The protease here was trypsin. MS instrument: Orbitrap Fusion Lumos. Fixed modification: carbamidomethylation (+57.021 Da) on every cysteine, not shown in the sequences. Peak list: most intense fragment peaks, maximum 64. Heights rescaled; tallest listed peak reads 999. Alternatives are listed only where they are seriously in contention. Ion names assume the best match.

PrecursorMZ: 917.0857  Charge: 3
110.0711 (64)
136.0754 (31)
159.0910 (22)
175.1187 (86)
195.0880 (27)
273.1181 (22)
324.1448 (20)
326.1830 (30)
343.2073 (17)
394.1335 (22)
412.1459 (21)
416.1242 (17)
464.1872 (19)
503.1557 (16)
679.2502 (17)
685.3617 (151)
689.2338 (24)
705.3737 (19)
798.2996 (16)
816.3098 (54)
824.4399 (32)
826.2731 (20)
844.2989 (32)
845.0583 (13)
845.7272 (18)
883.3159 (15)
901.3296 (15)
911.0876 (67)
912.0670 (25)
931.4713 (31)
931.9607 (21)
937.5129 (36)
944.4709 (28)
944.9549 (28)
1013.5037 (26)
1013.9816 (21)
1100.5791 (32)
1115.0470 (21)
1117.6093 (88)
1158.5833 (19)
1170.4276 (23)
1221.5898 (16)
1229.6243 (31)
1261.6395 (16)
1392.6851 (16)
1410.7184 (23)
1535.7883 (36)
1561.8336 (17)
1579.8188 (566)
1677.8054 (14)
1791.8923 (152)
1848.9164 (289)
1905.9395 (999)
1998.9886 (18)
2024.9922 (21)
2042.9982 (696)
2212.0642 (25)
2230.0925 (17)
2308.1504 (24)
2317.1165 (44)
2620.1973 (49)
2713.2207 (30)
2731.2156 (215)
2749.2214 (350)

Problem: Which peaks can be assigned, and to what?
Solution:
175.1187  y1 +R
343.2073  y3 +PA
685.3617  y7
1117.6093  y10 +YLR
1579.8188  y14
1791.8923  y16 +PD
1848.9164  y17 +G
1905.9395  y18 +G
2042.9982  y19 +H
1115.0470  y20++ +W
845.0583  y23+++ +GCS
2620.1973  y24 +S
844.2989  b7
901.3296  b8 +G
1170.4276  b11 +GPD
326.1830  y3-NH3
824.4399  y8-NH3
937.5129  y9-NH3
1100.5791  y10-NH3
1229.6243  y11-NH3
1392.6851  y12-NH3
1677.8054  y15-NH3
944.4709  y18-H2O++
944.9549  y18-NH3++
2024.9922  y19-H2O
1013.5037  y19-NH3++
2212.0642  y20-NH3
416.1242  b4-H2O
503.1557  b5-H2O
689.2338  b6-H2O
883.3159  b8-H2O
816.3098  a7
911.0876  p-H2O+++
2749.2214  p
195.0880  int. HG
324.1448  int. WH
110.0711  immonium H
136.0754  immonium Y
159.0910  immonium W

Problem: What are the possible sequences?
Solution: {"ESGCSWHGGPDGLYEYLRPSGTPAR": "firm"}